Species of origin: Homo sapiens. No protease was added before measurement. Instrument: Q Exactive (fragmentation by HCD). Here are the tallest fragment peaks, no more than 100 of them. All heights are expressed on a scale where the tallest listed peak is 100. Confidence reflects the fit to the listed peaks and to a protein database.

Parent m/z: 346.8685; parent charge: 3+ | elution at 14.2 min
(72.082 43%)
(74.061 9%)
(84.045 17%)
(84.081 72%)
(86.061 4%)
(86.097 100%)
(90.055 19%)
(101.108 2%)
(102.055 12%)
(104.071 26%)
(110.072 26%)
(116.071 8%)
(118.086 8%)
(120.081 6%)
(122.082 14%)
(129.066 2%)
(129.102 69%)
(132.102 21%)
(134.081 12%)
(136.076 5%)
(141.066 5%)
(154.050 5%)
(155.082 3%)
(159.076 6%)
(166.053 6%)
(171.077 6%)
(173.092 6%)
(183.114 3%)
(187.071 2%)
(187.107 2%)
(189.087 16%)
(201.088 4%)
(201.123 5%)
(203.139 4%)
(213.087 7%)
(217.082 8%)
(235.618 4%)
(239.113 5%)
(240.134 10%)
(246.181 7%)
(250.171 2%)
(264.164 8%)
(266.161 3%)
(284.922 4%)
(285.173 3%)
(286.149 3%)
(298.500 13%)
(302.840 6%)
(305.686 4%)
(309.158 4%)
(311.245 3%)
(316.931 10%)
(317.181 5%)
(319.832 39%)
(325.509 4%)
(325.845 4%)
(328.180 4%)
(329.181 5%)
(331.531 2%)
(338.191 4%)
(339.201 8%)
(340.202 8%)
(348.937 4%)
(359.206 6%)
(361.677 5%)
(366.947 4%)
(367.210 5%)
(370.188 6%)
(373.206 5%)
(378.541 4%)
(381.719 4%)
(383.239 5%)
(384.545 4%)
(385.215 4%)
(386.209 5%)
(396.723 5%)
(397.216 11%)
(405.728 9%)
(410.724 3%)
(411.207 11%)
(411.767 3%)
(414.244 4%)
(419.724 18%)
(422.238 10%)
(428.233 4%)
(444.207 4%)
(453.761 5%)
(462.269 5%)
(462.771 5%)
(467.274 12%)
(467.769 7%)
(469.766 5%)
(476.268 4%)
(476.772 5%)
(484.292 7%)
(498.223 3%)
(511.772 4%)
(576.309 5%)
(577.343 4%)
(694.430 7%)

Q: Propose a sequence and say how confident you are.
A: SEKPITHKV, very likely

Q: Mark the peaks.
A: 72.082 immonium V, 74.061 immonium T, 84.045 immonium E-H2O, 84.081 immonium K-NH3, 86.097 immonium L/I, 101.108 immonium K, 102.055 immonium E, 110.072 immonium H, 118.086 y1, 173.092 b3++, 189.087 a2, 217.082 b2, 246.181 y2, 317.181 a3, 339.201 y6-NH3++, 367.210 THK internal, 383.239 y3, 397.216 b7++, 411.767 y7++, 467.274 y8-H2O++, 467.769 y8-NH3++, 484.292 y4, 577.343 PITHK internal, 694.430 y6

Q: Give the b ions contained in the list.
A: b2, b3 and b7.